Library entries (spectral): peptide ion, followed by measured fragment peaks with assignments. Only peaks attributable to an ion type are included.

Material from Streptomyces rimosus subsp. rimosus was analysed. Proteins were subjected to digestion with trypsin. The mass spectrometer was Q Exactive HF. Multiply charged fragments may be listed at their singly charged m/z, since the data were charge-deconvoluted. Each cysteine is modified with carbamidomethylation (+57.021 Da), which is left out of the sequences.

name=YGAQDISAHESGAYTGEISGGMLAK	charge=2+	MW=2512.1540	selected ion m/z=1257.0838
n	Peak m/z	Relative intensity	Annotation
1	218.151	7	y(2)+
2	331.235	8	y(3)+
3	372.153	3	GAQD internal
4	420.189	3	b(4)+
5	462.276	3	y(4)+
6	519.299	4	y(5)+
7	535.216	10	b(5)+
8	576.320	9	y(6)+
9	620.305	3	a(6)+
10	648.298	3	b(6)+
11	663.352	19	y(7)+
12	776.442	9	y(8)+
13	806.368	3	b(8)+
14	915.431	9	a(9)+
15	943.429	15	b(9)+
16	962.503	9	y(10)+
17	1044.475	4	a(10)+
18	1063.551	11	y(11)+
19	1072.473	14	b(10)+
20	1159.504	7	b(11)+
21	1216.529	3	b(12)+
22	1226.612	9	y(12)+
23	1248.585	8	prec-NH3++
24	1287.565	11	b(13)+
25	1297.651	4	y(13)+
26	1354.670	10	y(14)+
27	1441.703	22	y(15)+
28	1450.624	11	b(14)+
29	1533.668	5	b(15)-H2O+
30	1551.670	3	b(15)+
31	1570.747	17	y(16)+
32	1608.710	3	b(16)+
33	1707.806	26	y(17)+
34	1737.740	22	b(17)+
35	1778.844	11	y(18)+
36	1850.836	4	b(18)+
37	1865.879	29	y(19)+
38	1919.849	4	b(19)-H2O+
39	1978.954	8	y(20)+
40	2051.898	8	b(21)+
41	2093.992	7	y(21)+
42	2182.948	6	b(22)+
43	2204.039	2	y(22)-H2O+
44	2293.084	3	y(23)+
45	2513.169	100	prec+
P(correct): 0.99

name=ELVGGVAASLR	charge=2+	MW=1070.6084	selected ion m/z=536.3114
n	Peak m/z	Relative intensity	Annotation
1	84.045	41	imm E-H2O
2	86.097	100	imm L/I
3	102.056	14	a(1)+
4	112.087	9	imm R-NH3
5	158.093	9	y(1)-NH3+
6	175.119	56	y(1)+
7	214.119	8	VGG internal
8	215.139	65	a(2)+
9	225.123	9	b(2)-H2O+
10	243.134	33	b(2)+
11	271.176	7	y(2)-NH3+
12	446.277	10	y(4)+
13	517.311	29	y(5)+
14	616.383	8	y(6)+
15	673.399	21	y(7)+
16	730.422	94	y(8)+
17	829.490	38	y(9)+
P(correct): 0.99